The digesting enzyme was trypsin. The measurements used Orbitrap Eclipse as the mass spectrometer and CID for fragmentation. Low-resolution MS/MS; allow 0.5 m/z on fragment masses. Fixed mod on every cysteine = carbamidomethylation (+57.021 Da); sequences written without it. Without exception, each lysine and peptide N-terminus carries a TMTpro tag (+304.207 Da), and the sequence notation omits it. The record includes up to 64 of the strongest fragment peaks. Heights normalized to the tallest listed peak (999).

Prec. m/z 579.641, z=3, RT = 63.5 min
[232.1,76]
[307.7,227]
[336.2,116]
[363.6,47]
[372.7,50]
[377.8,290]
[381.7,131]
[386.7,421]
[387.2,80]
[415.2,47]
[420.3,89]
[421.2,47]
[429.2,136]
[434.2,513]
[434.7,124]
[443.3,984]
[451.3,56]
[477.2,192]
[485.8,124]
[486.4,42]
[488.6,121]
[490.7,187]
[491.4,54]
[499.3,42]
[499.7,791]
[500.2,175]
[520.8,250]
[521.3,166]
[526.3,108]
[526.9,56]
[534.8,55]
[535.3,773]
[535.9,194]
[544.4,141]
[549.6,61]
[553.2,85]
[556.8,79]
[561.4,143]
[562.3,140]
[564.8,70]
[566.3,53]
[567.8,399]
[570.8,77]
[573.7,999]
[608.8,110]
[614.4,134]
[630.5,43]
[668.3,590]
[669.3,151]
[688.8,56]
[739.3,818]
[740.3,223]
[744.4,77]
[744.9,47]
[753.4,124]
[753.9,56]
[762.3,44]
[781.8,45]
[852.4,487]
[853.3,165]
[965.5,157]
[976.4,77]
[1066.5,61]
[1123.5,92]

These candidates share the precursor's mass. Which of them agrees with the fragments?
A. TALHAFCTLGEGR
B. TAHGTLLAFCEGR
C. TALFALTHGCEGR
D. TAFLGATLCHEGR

Option B: TAHGTLLAFCEGR. Matched b and y ion counts: 7 for A, 22 for B, 9 for C and 9 for D.

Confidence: 0.99
Explained peaks:
* 232.1 = y2
* 307.7 = b3²⁺
* 336.2 = b4²⁺
* 386.7 = b5²⁺
* 434.2 = b6-H2O²⁺
* 443.3 = b6²⁺
* 477.2 = b2
* 490.7 = b7-H2O²⁺
* 499.7 = b7²⁺
* 521.3 = y4
* 526.3 = b8-H2O²⁺
* 535.3 = b8²⁺
* 553.2 = y10-H2O²⁺
* 573.7 = precursor-H2O³⁺
* 608.8 = b9²⁺
* 614.4 = b3
* 668.3 = y5
* 669.3 = y5 iso1
* 688.8 = b10²⁺
* 739.3 = y6
* 740.3 = y6 iso1
* 753.4 = b11²⁺
* 781.8 = b12²⁺
* 852.4 = y7
* 853.3 = y7 iso1
* 965.5 = y8
* 1066.5 = y9
* 1123.5 = y10